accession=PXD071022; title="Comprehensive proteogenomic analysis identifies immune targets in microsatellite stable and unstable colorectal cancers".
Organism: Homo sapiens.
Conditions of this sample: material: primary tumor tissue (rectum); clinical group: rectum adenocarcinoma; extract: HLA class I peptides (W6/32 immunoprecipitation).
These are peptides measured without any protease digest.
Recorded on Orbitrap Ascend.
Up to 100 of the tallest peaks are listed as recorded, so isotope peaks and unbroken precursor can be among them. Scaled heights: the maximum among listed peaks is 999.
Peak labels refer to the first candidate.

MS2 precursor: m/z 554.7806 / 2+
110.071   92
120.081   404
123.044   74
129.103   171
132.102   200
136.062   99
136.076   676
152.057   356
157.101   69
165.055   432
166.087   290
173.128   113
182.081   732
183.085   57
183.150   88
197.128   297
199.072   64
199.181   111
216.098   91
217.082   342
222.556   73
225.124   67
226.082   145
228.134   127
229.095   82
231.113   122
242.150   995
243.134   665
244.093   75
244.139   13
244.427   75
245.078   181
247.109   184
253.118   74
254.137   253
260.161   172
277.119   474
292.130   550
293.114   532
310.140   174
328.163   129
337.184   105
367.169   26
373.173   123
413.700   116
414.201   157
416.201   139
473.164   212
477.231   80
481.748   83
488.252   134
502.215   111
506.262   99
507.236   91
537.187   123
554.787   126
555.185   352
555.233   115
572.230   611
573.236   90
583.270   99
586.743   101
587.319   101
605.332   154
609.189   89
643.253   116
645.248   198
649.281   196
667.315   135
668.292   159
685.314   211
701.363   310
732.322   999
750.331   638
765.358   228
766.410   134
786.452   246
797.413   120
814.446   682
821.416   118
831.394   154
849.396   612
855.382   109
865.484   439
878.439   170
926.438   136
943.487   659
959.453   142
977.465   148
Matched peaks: 120.081 -> immonium F, 132.102 -> y1, 217.082 -> a2, 242.150 -> y2-H2O, 243.134 -> y2-NH3, 244.139 -> y2-NH3 M+1, 245.078 -> b2, 260.161 -> y2, 373.173 -> b3, 416.201 -> b7-H2O++, 502.215 -> b4, 506.262 -> int KEFT, 649.281 -> b5, 732.322 -> b6-H2O, 750.331 -> b6, 831.394 -> b7-H2O, 849.396 -> b7, 959.453 -> b8-H2O, 977.465 -> b8
ID: DEKEFTVQI (0.99)
Modified residues: none
Chemical formula: C49H77N11O18
Mass error: +1.7 ppm
Matched intensity: 31%
Cleavages seen: 7 of 8
Source protein: Chromodomain-helicase-DNA-binding protein 8 (CHD8, Q9HCK8)
Protein positions: 2247-2255
Residues the ladder does not order: D1-E2